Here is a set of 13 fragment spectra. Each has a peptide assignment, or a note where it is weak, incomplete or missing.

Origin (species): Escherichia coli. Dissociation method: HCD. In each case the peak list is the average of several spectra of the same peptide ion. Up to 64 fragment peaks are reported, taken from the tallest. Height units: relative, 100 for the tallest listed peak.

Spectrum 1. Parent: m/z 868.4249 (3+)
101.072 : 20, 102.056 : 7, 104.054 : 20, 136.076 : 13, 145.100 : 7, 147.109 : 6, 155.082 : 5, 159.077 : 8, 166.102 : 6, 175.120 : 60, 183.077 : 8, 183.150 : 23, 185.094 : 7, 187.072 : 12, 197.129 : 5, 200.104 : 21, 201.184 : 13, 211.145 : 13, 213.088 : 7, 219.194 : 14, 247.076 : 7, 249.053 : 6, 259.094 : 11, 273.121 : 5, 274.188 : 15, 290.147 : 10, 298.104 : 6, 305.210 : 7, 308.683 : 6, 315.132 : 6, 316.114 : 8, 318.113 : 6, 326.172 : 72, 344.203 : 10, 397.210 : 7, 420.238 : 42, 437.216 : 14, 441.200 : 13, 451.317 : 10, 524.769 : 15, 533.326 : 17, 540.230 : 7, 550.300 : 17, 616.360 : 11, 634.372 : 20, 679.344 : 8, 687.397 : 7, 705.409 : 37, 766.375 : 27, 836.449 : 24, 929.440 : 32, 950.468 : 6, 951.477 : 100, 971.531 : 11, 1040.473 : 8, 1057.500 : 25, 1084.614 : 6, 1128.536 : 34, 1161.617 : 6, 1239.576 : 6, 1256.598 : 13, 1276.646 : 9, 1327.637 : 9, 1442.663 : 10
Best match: [+304.2054]-DLTAMDPLDAQAQYSELFDR - 99%
What each peak is: {"951.477": "b6", "326.172": "internal DPL", "175.120": "y1", "420.238": "b1", "705.409": "b4", "1128.536": "y9", "929.440": "y7", "766.375": "y6", "1057.500": "y8", "836.449": "b5", "183.150": "internal PL-CO", "200.104": "internal AQ", "634.372": "b3", "104.054": "M immonium", "101.072": "Q immonium", "533.326": "b2", "550.300": "y4", "437.216": "y3", "441.200": "internal DPLD", "136.076": "Y immonium", "211.145": "internal PL", "1256.598": "y10", "187.072": "internal DA", "616.360": "b3-H2O", "1442.663": "y12", "290.147": "y2", "1276.646": "b9", "1327.637": "y11", "159.077": "internal DA-CO", "1040.473": "y8-NH3", "679.344": "y5", "102.056": "E immonium", "213.088": "internal DP", "305.210": "whole tag", "247.076": "internal MD", "185.094": "internal DP-CO", "687.397": "b4-H2O", "397.210": "internal PLDA", "1161.617": "b8", "1239.576": "y10-NH3", "315.132": "internal DAQ", "318.113": "internal AMD", "273.121": "y2-NH3"}

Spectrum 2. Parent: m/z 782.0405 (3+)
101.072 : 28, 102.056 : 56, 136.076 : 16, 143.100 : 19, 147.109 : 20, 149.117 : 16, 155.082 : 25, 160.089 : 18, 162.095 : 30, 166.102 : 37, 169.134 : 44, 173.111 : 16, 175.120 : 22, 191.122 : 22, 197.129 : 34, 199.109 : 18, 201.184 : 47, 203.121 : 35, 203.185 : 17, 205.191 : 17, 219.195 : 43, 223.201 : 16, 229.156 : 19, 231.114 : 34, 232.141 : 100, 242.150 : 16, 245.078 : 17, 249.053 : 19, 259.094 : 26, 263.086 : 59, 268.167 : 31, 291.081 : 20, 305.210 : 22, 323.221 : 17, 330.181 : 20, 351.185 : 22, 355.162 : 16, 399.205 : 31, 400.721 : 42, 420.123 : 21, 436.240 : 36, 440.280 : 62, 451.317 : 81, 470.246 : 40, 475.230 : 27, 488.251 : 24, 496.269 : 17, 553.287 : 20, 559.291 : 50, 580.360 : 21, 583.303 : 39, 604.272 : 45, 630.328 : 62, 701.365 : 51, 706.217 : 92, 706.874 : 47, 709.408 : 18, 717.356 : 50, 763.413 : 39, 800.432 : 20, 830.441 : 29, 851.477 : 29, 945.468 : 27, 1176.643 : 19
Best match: [+304.2054]-C[+39.9949]FEDNGLLYDLLEQN[+0.9840]GR - 90%
What each peak is: {"232.141": "y2", "102.056": "E immonium", "717.356": "y6", "604.272": "y5", "830.441": "y7", "101.072": "Q immonium", "475.230": "y4", "945.468": "y8", "175.120": "y1", "305.210": "whole tag", "136.076": "Y immonium"}

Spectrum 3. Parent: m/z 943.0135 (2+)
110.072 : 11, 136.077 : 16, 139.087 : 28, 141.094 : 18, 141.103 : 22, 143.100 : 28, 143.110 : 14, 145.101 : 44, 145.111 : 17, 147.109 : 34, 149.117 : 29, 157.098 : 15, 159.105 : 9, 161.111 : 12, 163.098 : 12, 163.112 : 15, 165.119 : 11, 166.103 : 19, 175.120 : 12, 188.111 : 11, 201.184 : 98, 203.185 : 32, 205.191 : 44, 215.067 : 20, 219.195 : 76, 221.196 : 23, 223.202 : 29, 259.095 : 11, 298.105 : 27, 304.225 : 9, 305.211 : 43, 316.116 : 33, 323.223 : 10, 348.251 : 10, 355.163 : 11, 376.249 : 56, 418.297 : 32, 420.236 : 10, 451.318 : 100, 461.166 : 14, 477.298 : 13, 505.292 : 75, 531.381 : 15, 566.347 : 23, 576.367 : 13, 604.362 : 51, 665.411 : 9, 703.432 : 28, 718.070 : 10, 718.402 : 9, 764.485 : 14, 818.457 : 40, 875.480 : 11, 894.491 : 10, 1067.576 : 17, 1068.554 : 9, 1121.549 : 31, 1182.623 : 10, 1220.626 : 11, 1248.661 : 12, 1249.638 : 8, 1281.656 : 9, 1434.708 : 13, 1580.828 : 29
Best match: [+304.2054]-AEVVDGMDVVDK[+304.2054] - 99%
What each peak is: {"451.318": "y1", "505.292": "b2", "376.249": "b1", "604.362": "b3", "305.211": "whole tag", "818.457": "b5", "1121.549": "b8", "703.432": "b4", "566.347": "y2", "1067.576": "y7", "764.485": "y4", "1434.708": "b11", "477.298": "a2", "576.367": "a3", "875.480": "b6", "1220.626": "b9", "348.251": "a1", "1281.656": "y9", "665.411": "y3"}

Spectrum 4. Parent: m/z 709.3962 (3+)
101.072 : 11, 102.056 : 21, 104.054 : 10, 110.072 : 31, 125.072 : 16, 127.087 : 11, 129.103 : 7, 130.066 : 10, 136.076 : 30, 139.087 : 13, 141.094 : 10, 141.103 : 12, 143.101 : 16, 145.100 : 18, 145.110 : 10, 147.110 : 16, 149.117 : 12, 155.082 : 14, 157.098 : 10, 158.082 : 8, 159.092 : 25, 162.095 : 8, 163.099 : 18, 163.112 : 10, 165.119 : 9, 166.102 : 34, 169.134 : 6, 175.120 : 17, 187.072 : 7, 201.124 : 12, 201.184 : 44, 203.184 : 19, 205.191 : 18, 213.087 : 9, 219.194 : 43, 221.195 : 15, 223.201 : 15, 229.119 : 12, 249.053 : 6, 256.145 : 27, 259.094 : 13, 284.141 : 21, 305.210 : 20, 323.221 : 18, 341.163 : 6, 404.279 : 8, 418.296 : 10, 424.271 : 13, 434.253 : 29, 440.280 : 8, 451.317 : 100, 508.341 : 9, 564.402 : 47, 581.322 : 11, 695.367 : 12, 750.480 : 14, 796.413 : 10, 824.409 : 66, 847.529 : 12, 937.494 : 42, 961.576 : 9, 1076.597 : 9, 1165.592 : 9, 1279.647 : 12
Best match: [+304.2054]-EFGGELIDGGPWLK[+304.2054] - 99%
What each peak is: {"451.317": "y1", "824.409": "b5", "564.402": "y2", "937.494": "b6", "434.253": "b1", "159.092": "W immonium", "102.056": "E immonium", "305.210": "whole tag", "750.480": "y3", "424.271": "y4^2", "1279.647": "b10", "695.367": "b4", "847.529": "y4", "581.322": "b2", "796.413": "a5", "961.576": "y6", "1076.597": "y7", "1165.592": "b8", "341.163": "internal GPW"}

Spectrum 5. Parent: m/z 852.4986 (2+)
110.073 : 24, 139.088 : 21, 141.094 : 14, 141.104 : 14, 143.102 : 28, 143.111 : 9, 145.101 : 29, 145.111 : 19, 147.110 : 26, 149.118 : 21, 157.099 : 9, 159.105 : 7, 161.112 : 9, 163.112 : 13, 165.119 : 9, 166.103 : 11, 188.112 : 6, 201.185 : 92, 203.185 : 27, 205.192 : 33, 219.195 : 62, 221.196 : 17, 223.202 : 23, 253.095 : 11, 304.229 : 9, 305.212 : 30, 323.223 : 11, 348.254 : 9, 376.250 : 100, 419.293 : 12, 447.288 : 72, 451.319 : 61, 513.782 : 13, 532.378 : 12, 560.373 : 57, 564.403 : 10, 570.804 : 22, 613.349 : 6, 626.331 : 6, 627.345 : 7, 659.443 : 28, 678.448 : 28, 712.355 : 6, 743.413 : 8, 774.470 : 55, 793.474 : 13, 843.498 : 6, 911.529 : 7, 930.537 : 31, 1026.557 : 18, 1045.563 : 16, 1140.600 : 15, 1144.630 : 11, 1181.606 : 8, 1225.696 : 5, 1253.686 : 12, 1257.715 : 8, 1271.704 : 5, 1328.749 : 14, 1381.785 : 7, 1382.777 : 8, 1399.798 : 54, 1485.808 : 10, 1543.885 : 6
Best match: [+304.2054]-AALVDHDNIK[+304.2054] - 99%
What each peak is: {"376.250": "b1", "447.288": "b2", "451.319": "y1", "560.373": "b3", "774.470": "b5", "930.537": "y5", "305.212": "whole tag", "678.448": "y3", "659.443": "b4", "110.073": "H immonium", "570.804": "b8^2", "1026.557": "b7", "1045.563": "y6", "1140.600": "b8", "1328.749": "y9", "793.474": "y4", "513.782": "b7^2", "419.293": "a2", "532.378": "a3", "1253.686": "b9", "1144.630": "y7", "253.095": "internal DH", "564.403": "y2", "348.254": "a1", "1257.715": "y8", "911.529": "b6", "627.345": "b9^2", "843.498": "precursor-H2O^2", "1225.696": "a9"}

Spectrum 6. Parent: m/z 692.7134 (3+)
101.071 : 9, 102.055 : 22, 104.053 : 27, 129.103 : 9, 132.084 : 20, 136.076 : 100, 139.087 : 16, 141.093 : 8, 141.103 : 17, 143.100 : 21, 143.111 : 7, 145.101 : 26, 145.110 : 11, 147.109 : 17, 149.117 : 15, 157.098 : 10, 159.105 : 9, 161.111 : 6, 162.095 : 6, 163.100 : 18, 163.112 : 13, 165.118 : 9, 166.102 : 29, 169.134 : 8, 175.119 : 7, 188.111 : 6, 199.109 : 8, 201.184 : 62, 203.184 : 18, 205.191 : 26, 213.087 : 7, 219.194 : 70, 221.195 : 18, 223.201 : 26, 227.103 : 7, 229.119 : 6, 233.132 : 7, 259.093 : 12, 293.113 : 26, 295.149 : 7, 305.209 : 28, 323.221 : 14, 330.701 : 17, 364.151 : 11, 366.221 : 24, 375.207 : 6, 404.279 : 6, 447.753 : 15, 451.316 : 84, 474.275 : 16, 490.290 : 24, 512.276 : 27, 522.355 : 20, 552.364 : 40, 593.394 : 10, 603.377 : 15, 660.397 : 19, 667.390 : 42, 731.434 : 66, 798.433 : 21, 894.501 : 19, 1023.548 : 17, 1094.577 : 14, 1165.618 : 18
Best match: [+304.2054]-GQIGAYEAALMN[+0.9840]TK[+304.2054] - 99%
What each peak is: {"136.076": "Y immonium", "451.316": "y1", "731.434": "b5", "667.390": "y3", "552.364": "y2", "305.209": "whole tag", "104.053": "M immonium", "490.290": "b2", "102.055": "E immonium", "798.433": "y4", "894.501": "b6", "660.397": "b4", "1165.618": "b9", "1023.548": "b7", "447.753": "y5-NH3^2", "603.377": "b3", "1094.577": "b8", "364.151": "internal AYE", "101.071": "Q immonium"}

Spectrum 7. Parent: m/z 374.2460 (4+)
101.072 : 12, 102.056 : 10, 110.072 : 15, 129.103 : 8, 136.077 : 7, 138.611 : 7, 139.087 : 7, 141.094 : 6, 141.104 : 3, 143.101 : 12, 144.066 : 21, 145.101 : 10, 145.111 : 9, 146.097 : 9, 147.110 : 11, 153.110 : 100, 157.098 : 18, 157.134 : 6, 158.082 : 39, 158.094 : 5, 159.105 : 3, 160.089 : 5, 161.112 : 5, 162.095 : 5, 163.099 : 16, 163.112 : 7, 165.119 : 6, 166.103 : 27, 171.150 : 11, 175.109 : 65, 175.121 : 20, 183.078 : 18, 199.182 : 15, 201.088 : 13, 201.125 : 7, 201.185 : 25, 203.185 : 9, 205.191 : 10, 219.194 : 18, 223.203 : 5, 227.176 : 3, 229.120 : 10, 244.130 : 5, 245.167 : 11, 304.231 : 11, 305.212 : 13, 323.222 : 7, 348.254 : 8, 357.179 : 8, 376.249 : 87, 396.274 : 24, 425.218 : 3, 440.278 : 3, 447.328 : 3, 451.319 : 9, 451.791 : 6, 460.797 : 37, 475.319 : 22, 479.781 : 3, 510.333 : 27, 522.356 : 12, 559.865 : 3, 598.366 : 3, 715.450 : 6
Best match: [+304.2054]-AVVEALK[+304.2054]R - 99%
What each peak is: {"376.249": "b1", "460.797": "y5^2", "510.333": "y6^2", "396.274": "y4^2", "475.319": "b2", "175.121": "y1", "305.212": "whole tag", "102.056": "E immonium", "348.254": "a1", "451.791": "y5-H2O^2", "158.094": "y1-NH3", "447.328": "a2", "559.865": "y7^2"}

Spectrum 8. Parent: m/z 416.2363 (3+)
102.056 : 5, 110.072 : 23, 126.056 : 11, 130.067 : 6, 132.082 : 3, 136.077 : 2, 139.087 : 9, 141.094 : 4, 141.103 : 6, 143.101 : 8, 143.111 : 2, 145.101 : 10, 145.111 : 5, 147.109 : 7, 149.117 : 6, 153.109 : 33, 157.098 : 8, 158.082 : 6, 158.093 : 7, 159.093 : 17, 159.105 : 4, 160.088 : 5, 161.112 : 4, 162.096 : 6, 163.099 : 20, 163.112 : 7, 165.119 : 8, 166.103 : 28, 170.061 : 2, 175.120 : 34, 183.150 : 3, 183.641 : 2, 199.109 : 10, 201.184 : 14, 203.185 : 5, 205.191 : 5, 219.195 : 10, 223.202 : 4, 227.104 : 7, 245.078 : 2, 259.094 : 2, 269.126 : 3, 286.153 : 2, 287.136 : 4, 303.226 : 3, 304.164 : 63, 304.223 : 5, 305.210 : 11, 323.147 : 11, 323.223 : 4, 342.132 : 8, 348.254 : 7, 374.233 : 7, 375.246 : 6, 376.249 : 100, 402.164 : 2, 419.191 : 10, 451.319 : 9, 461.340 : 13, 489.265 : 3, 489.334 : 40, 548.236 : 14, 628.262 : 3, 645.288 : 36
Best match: [+304.2054]-ALLPEDER - 99%
What each peak is: {"376.249": "b1", "304.164": "y2", "489.334": "b2", "645.288": "y5", "175.120": "y1", "548.236": "y4", "461.340": "a2", "305.210": "whole tag", "323.147": "y5^2", "199.109": "internal PE-CO", "419.191": "y3", "342.132": "internal PED", "227.104": "internal PE", "348.254": "a1", "158.093": "y1-NH3", "102.056": "E immonium", "287.136": "y2-NH3", "628.262": "y5-NH3", "245.078": "internal ED", "286.153": "y2-H2O", "402.164": "y3-NH3"}

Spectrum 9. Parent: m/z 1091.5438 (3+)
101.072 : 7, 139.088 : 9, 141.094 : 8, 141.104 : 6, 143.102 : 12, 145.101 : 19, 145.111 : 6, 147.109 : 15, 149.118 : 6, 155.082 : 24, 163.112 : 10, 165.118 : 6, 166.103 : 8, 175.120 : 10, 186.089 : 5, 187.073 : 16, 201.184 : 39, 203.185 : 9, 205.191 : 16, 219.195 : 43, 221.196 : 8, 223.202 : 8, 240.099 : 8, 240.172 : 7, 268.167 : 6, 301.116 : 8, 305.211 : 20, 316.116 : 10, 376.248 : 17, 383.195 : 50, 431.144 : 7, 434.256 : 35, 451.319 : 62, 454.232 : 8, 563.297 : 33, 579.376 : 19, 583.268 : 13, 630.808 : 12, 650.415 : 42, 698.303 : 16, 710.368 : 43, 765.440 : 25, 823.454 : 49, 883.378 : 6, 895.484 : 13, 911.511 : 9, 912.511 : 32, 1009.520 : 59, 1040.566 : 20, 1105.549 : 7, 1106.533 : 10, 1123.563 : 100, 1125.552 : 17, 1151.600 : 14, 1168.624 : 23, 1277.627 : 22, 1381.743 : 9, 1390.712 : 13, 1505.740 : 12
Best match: [+304.2054]-EEFLADNPGIDAEN[+0.9840]ANVQQFN[+0.9840]AQK[+304.2054] - 70%; alternatively [+304.2054]-EEFLADNPGIDAENAN[+0.9840]VQQFN[+0.9840]AQK[+304.2054] - 25%
The site of the modification is ambiguous.
What each peak is for the first candidate: {"1123.563": "b7", "451.319": "y1", "1009.520": "b6", "383.195": "internal PGID", "823.454": "b4", "710.368": "b3", "650.415": "y3", "434.256": "b1", "563.297": "b2", "912.511": "y5", "765.440": "y4", "155.082": "internal PG", "1168.624": "y7", "1277.627": "b9", "1040.566": "y6", "305.211": "whole tag", "579.376": "y2", "187.073": "internal AD", "1151.600": "y7-NH3", "895.484": "y5-NH3", "1390.712": "b10", "583.268": "internal PGIDAE", "1505.740": "b11", "316.116": "internal DAE", "1106.533": "b7-NH3", "1381.743": "y9", "301.116": "internal ADN", "454.232": "internal PGIDA", "101.072": "Q immonium", "431.144": "internal DAEN[+0.9840]", "1105.549": "b7-H2O", "268.167": "internal PGI", "186.089": "internal AN"}

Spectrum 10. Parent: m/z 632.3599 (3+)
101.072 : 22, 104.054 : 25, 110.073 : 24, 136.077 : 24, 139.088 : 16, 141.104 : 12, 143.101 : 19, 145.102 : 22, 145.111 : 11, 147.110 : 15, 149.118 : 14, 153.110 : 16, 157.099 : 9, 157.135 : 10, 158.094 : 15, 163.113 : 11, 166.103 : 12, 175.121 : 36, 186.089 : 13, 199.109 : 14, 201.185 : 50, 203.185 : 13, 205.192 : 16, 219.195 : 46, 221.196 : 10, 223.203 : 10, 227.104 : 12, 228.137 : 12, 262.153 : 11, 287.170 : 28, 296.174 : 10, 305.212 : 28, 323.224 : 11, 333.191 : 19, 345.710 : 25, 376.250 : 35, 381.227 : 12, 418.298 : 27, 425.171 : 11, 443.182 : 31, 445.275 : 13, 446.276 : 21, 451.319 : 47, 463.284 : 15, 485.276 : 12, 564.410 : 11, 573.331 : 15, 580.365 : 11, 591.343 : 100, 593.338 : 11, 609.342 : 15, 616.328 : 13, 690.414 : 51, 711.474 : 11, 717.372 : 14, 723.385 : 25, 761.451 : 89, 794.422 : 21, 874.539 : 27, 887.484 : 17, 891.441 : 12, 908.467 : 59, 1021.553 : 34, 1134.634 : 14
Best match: [+304.2054]-ASQVAILNANYIASR - 99%
What each peak is: {"591.343": "b3", "761.451": "b5", "908.467": "y8", "690.414": "b4", "175.121": "y1", "376.250": "b1", "1021.553": "y9", "305.212": "whole tag", "874.539": "b6", "723.385": "y6", "136.077": "Y immonium", "101.072": "Q immonium", "794.422": "y7", "446.276": "y4", "333.191": "y3", "463.284": "b2", "573.331": "b3-H2O", "609.342": "y5", "158.094": "y1-NH3", "1134.634": "y10", "186.089": "internal NA", "445.275": "b2-H2O", "891.441": "y8-NH3", "228.137": "internal QV", "262.153": "y2"}

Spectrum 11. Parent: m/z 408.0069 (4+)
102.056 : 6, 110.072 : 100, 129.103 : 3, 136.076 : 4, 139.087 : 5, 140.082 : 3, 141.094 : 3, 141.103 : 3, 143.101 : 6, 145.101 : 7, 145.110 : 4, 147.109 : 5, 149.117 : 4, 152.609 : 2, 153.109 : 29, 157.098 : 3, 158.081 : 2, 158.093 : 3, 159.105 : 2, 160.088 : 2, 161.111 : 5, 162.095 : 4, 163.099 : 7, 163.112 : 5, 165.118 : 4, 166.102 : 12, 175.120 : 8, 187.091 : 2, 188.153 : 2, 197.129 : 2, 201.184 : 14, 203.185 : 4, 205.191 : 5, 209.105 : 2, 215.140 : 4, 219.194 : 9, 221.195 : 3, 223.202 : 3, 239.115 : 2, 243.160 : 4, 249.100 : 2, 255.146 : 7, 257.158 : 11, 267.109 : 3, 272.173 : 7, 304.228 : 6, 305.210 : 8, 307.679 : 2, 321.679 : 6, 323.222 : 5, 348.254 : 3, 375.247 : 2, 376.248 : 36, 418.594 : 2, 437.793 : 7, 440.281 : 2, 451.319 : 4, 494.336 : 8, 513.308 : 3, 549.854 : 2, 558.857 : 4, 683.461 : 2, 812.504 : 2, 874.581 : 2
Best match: [+304.2054]-AHELGLK[+304.2054]PR - 99%
What each peak is: {"110.072": "H immonium", "376.248": "b1", "257.158": "b2^2", "175.120": "y1", "494.336": "y6^2", "305.210": "whole tag", "255.146": "y2-NH3", "437.793": "y5^2", "272.173": "y2", "102.056": "E immonium", "321.679": "b3^2", "558.857": "y7^2", "348.254": "a1", "513.308": "b2", "158.093": "y1-NH3", "267.109": "internal HE", "239.115": "internal HE-CO", "874.581": "y5", "418.594": "y8^3", "249.100": "internal HE-H2O", "549.854": "y7-H2O^2"}

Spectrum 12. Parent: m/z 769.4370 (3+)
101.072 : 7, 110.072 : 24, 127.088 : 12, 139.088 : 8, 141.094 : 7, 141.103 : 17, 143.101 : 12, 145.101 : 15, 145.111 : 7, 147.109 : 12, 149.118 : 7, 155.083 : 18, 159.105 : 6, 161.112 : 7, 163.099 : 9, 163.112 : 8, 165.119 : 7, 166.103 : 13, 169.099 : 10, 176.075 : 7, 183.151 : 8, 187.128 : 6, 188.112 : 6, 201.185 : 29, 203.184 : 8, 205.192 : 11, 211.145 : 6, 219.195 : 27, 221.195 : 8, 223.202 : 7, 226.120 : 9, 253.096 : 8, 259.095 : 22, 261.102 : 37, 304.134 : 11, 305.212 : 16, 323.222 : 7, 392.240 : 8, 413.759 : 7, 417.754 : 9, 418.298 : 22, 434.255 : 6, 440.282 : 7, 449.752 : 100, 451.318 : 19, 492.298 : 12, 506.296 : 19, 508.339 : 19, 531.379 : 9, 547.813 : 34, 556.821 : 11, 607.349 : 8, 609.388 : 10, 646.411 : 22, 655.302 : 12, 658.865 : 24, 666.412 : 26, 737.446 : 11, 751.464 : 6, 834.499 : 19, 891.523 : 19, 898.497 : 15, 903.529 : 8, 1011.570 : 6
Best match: [+304.2054]-ILDHDITFGVGPAGTGK[+304.2054] - 99%
What each peak is: {"449.752": "b5^2", "547.813": "b7-H2O^2", "666.412": "y4", "110.072": "H immonium", "658.865": "b9^2", "646.411": "b3", "418.298": "b1", "834.499": "y6", "451.318": "y1", "508.339": "y2", "506.296": "b6^2", "891.523": "y7", "155.083": "internal GP", "141.103": "internal PA-CO", "305.212": "whole tag", "898.497": "b5", "127.088": "internal GP-CO", "556.821": "b7^2", "737.446": "y5", "609.388": "y3", "169.099": "internal PA", "226.120": "internal GPA", "531.379": "b2", "417.754": "y6^2", "253.096": "internal DH", "392.240": "b4^2", "1011.570": "b6"}

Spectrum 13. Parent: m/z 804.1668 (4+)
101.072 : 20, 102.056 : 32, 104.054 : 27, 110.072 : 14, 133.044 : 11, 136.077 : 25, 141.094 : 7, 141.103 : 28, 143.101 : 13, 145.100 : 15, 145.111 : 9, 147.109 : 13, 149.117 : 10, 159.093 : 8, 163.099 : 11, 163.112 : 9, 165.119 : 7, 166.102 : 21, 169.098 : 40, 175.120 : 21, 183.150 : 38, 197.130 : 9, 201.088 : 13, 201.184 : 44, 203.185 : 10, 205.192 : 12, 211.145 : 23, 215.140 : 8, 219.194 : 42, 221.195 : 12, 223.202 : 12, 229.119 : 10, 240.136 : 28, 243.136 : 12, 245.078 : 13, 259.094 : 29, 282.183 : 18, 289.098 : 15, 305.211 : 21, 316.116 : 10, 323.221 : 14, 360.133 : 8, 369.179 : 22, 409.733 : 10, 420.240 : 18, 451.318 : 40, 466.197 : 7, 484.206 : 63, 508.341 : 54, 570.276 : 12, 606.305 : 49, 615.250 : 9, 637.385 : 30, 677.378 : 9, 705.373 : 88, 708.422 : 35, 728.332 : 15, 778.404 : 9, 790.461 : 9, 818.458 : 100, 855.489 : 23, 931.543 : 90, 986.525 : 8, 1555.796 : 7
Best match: [+304.2054]-DGEVLLPAAEDMLPIAC[+57.0215]QMFAEGK[+304.2054] - 99%
What each peak is: {"818.458": "b5", "931.543": "b6", "705.373": "b4", "484.206": "internal PAAED", "508.341": "y2", "606.305": "b3", "451.318": "y1", "708.422": "y4", "102.056": "E immonium", "637.385": "y3", "240.136": "internal PAA", "104.054": "M immonium", "855.489": "y5", "369.179": "internal PAAE", "305.211": "whole tag", "101.072": "Q immonium", "420.240": "b1", "282.183": "internal LPA", "570.276": "internal PIAC[+57.0215]Q", "133.044": "C(cam) immonium", "316.116": "internal AED", "615.250": "internal PAAEDM", "677.378": "a4", "778.404": "y11^2", "790.461": "a5", "986.525": "y6", "360.133": "internal AC[+57.0215]Q", "1555.796": "y11"}